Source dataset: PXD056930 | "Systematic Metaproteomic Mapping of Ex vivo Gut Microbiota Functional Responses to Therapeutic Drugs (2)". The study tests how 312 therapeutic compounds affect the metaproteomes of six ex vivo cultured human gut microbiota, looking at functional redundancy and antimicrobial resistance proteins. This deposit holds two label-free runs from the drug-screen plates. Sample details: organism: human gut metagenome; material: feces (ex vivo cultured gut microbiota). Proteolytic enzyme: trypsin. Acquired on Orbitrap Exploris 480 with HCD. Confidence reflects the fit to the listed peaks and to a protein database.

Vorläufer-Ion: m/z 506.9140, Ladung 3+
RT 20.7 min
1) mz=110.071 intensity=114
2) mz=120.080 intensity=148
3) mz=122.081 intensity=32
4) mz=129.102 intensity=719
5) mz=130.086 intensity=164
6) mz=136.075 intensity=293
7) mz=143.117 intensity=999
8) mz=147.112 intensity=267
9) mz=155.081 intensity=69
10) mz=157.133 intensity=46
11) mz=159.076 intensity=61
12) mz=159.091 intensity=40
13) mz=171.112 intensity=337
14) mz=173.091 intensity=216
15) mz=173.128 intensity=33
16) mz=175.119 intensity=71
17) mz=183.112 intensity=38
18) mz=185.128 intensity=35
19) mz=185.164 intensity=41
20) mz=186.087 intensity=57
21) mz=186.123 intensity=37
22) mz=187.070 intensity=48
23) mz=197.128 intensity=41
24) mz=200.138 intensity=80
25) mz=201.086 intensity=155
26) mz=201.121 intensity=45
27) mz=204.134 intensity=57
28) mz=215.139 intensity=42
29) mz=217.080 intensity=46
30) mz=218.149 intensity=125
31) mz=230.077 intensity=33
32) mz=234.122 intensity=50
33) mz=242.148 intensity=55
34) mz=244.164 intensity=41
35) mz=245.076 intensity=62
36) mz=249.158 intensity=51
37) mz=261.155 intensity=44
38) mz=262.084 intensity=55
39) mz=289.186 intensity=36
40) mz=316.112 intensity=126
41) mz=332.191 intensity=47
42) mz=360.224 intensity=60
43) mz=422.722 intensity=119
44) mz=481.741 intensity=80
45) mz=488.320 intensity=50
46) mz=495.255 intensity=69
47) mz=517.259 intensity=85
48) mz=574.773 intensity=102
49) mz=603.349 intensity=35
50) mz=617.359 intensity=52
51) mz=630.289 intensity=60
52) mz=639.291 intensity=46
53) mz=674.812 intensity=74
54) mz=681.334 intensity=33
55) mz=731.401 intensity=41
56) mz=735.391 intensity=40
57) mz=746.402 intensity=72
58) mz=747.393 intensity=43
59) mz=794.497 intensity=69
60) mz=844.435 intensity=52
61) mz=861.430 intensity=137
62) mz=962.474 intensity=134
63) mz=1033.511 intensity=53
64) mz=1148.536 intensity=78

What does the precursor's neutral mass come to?
Neutral mass = 3 × (m/z − 1.00728) = 1517.720 Da.

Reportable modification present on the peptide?
The answer is no.

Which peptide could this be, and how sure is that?
GLAEDATDEEKAAAK
Est. probability: 99%
Also possible: none close

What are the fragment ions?
mz,ion
129.10,y(1)-H2O
130.09,y(1)-NH3
143.12,a(2)
147.11,y(1)
155.08,AT-H2O internal
157.13,LA-CO internal
159.08,DA-CO internal
171.11,b(2)
173.09,AT internal
185.13,LA internal
187.07,DA internal
200.14,y(2)-H2O
201.09,AE internal
201.12,y(2)-NH3
217.08,TD internal
218.15,y(2)
242.15,b(3)
245.08,ED internal
289.19,y(3)
316.11,AED internal
360.22,y(4)
481.74,y(9)++
488.32,y(5)
517.26,y(10)++
574.77,y(11)++
617.36,y(6)
630.29,y(12)-H2O++
639.29,y(12)++
674.81,y(13)++
746.40,y(7)
861.43,y(8)
962.47,y(9)
1033.51,y(10)
1148.54,y(11)
Likely co-fragmented peptide: DNTWYAGGK (2+), giving y(2) 204.13, b(2) 230.08, y(3) 261.16, y(4) 332.19, y(5) 495.26, y(6) 681.33